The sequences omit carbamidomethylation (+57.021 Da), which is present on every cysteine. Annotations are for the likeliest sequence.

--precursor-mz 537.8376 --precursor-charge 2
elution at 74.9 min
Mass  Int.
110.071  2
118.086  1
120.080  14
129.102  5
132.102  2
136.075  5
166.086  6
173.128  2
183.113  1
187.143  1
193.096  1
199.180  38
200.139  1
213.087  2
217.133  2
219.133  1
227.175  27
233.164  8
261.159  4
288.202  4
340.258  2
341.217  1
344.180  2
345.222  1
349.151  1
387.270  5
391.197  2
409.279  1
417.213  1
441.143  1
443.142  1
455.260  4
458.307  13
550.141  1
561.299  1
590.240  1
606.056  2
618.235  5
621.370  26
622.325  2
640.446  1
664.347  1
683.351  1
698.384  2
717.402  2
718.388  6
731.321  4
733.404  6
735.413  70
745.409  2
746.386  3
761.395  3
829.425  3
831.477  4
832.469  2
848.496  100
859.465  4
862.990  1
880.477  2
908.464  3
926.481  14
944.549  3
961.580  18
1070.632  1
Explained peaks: y1 +L at 132.102, y2 +R at 288.202, y3 +V at 387.270, y4 +A at 458.307, y5 +Y at 621.370, y6 +N at 735.413, y7 +L at 848.496, y8 +L at 961.580, b2 +LL at 227.175, b3 +L at 340.258, y6-NH3 at 718.388, y7-NH3 at 831.477, y8-NH3 at 944.549, a2 at 199.180, internal LLN at 341.217, internal NYA at 349.151, internal LNY at 391.197, imm. Y at 136.075
Peptide matches:
1. LLLNYAVRL (99%)
PTMs: none; Molecular formula: C51H87N13O12; Theoretical neutral mass: 1073.6597 Da; Mass error: +0.9 ppm; Intensity explained: 71%; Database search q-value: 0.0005; Neutral mass: 1073.661 Da; Residues whose order the peaks leave open: none

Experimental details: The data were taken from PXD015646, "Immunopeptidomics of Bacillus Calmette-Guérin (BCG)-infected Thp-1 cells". Experimental condition: organism: Homo sapiens infected with Mycobacterium bovis BCG; strain: THP-1; material: macrophage-like cells (PMA-differentiated); treatment: infection with BCG-GFP; extract: HLA class I-bound peptides (W6/32 immunoprecipitation); fraction: pooled even HPLC fractions. The experiment did not involve protease digestion of the sample. These spectra were measured on Orbitrap Fusion Lumos.